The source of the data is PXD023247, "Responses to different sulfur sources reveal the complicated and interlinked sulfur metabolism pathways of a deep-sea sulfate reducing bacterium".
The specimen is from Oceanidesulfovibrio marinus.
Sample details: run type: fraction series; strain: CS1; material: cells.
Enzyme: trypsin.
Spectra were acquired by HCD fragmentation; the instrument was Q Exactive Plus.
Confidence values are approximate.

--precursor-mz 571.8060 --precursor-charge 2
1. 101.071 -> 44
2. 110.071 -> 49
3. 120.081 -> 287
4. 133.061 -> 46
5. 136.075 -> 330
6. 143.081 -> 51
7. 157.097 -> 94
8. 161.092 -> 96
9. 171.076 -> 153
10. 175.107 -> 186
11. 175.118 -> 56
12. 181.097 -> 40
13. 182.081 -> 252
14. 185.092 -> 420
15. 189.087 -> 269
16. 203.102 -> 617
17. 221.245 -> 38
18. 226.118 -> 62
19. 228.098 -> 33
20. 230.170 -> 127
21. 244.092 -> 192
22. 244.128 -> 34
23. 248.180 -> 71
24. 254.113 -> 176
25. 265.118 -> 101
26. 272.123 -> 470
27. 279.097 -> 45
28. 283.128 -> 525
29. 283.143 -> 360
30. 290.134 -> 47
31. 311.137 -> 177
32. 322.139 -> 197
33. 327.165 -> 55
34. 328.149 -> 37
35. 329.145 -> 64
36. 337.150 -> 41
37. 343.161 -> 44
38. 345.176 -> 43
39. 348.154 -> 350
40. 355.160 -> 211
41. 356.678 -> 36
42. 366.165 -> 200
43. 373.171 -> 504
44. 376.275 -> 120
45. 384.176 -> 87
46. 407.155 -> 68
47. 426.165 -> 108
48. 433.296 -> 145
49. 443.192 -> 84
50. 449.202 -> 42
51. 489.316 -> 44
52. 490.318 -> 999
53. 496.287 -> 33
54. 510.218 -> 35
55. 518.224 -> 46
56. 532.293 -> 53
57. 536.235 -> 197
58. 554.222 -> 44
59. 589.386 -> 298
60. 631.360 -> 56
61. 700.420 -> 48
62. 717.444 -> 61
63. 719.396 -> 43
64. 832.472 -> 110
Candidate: FYDQVGGK[+229.1629] [99%]
PTMs: a TMT 6/10/11-plex tag on K8
Molecular formula: C50[13C]4H80N11[15N]O15
Calculated monoisotopic mass: 1141.5971 Da
Precursor mass error: +0.3 ppm
Explained intensity: 34%
Observed mass: 1141.597 Da
Assigned peaks:
1. 101.071 -> 44 "imm Q"
2. 110.071 -> 49 "none"
3. 120.081 -> 287 "imm F"
4. 133.061 -> 46 "none"
5. 136.075 -> 330 "imm Y"
6. 143.081 -> 51 "none"
7. 157.097 -> 94 "none"
8. 161.092 -> 96 "none"
9. 171.076 -> 153 "none"
10. 175.107 -> 186 "none"
11. 175.118 -> 56 "none"
12. 181.097 -> 40 "none"
13. 182.081 -> 252 "none"
14. 185.092 -> 420 "none"
15. 189.087 -> 269 "none"
16. 203.102 -> 617 "none"
17. 221.245 -> 38 "none"
18. 226.118 -> 62 "none"
19. 228.098 -> 33 "none"
20. 230.170 -> 127 "intact tag"
21. 244.092 -> 192 "none"
22. 244.128 -> 34 "none"
23. 248.180 -> 71 "none"
24. 254.113 -> 176 "none"
25. 265.118 -> 101 "none"
26. 272.123 -> 470 "none"
27. 279.097 -> 45 "none"
28. 283.128 -> 525 "none"
29. 283.143 -> 360 "a2"
30. 290.134 -> 47 "none"
31. 311.137 -> 177 "b2"
32. 322.139 -> 197 "none"
33. 327.165 -> 55 "none"
34. 328.149 -> 37 "none"
35. 329.145 -> 64 "none"
36. 337.150 -> 41 "none"
37. 343.161 -> 44 "internal DQV"
38. 345.176 -> 43 "none"
39. 348.154 -> 350 "none"
40. 355.160 -> 211 "none"
41. 356.678 -> 36 "none"
42. 366.165 -> 200 "none"
43. 373.171 -> 504 "none"
44. 376.275 -> 120 "y1"
45. 384.176 -> 87 "none"
46. 407.155 -> 68 "internal YDQ"
47. 426.165 -> 108 "b3"
48. 433.296 -> 145 "y2"
49. 443.192 -> 84 "none"
50. 449.202 -> 42 "none"
51. 489.316 -> 44 "none"
52. 490.318 -> 999 "y3"
53. 496.287 -> 33 "none"
54. 510.218 -> 35 "none"
55. 518.224 -> 46 "none"
56. 532.293 -> 53 "none"
57. 536.235 -> 197 "none"
58. 554.222 -> 44 "b4"
59. 589.386 -> 298 "y4"
60. 631.360 -> 56 "none"
61. 700.420 -> 48 "y5-NH3"
62. 717.444 -> 61 "y5"
63. 719.396 -> 43 "none"
64. 832.472 -> 110 "y6"